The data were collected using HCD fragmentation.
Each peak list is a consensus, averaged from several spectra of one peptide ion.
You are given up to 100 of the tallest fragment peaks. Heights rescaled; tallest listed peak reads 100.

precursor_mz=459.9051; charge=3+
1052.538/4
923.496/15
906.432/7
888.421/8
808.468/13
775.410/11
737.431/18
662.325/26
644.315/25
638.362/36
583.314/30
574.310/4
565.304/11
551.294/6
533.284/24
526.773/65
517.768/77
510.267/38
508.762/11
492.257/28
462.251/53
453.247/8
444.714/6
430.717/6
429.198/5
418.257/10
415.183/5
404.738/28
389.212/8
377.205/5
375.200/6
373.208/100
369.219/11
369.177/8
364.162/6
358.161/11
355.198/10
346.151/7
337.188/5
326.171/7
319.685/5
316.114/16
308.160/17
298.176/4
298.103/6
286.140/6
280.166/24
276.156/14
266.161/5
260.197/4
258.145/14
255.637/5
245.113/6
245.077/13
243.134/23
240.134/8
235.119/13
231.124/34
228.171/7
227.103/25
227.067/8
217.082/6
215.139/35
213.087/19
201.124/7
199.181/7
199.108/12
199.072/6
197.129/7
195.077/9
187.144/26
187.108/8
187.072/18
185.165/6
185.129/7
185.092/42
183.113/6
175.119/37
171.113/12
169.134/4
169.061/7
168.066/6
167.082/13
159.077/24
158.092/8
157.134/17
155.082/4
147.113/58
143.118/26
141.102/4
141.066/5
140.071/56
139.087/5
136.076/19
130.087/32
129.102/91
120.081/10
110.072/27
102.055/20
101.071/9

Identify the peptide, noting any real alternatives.
* E[Glu->pyro-Glu]TLEDAVKHPEK (prob. 0.99)

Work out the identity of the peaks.
| m/z | ion |
|---|---|
| 373.208 | y(3) |
| 129.102 | y(1)-H2O |
| 517.768 | y(9)-H2O++ |
| 526.773 | y(9)++ |
| 147.113 | y(1) |
| 462.251 | y(8)++ |
| 185.092 | a(2) |
| 510.267 | y(4) |
| 638.362 | y(5) |
| 215.139 | internal TL |
| 130.087 | y(1)-NH3 |
| 583.314 | y(10)++ |
| 492.257 | y(4)-H2O |
| 404.738 | y(7)++ |
| 110.072 | imm H |
| 187.144 | internal TL-CO |
| 143.118 | internal AV-CO |
| 227.103 | internal PE |
| 159.077 | internal DA-CO |
| 243.134 | internal LE |
| 102.055 | imm E |
| 213.087 | b(2) |
| 737.431 | y(6) |
| 187.072 | internal DA |
| 308.160 | b(3)-H2O |
| 316.114 | internal EDA |
| 923.496 | y(8) |
| 258.145 | y(2)-H2O |
| 276.156 | y(2) |
| 245.077 | internal ED |
| 235.119 | internal HP |
| 808.468 | y(7) |
| 199.108 | internal PE-CO |
| 171.113 | internal AV |
| 369.219 | y(6)++ |
| 358.161 | internal LED |
| 355.198 | y(3)-H2O |
| 195.077 | b(2)-H2O |
| 187.108 | y(3)++ |
| 227.067 | internal ED-H2O |
| 389.212 | y(10)+++ |
| 453.247 | y(8)-H2O++ |
| 197.129 | internal TL-H2O |
| 346.151 | internal HPE-H2O |
| 326.171 | b(3) |
| 228.171 | internal VK |
| 298.103 | internal EDA-H2O |
| 286.140 | internal DAV |
| 217.082 | internal ED-CO |
| 364.162 | internal HPE |
| 266.161 | internal KH |
| 319.685 | y(5)++ |
| 415.183 | internal EDAV |
| 255.637 | y(4)++ |
| 429.198 | internal LEDA |
| 1052.538 | y(9) |
| 298.176 | a(3) |
| 574.310 | y(10)-H2O++ |